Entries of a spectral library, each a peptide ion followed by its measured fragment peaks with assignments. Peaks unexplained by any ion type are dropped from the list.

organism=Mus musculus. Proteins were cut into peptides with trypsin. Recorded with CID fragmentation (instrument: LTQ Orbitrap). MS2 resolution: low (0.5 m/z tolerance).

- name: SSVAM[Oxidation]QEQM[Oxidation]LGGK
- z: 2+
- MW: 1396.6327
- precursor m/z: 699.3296
m/e        Int.       Annotation
================================
1137.51    52         b(10)
1124.77    41         y(10)
1054.67    41         y(9) iso1
1053.59    74         y(9)
906.51     62         y(8)
778.44     41         y(7)
650.53     25         y(6) iso1
649.36     62         y(6)
612.43     100        y(11)²⁺
562.92     87         y(10)²⁺
527.45     29         y(9)²⁺
521.29     22         y(5)
374.39     26         y(4)
261.27     25         y(3)
Posterior probability: 90%

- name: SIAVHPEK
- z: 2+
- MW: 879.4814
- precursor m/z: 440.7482
m/e        Int.       Annotation
================================
681.48     30         y(6) iso1
680.40     100        y(6)
609.37     12         y(5)
511.29     4          y(4) iso1
510.29     16         y(4)
508.40     15         b(5)
431.96     59         p-H2O²⁺
374.50     6          y(3) iso1
373.30     18         y(3)
355.29     7          y(3)-H2O
340.71     25         y(6)²⁺
272.28     10         b(3)
201.09     14         b(2)
173.12     28         a(2)
Posterior probability: 99%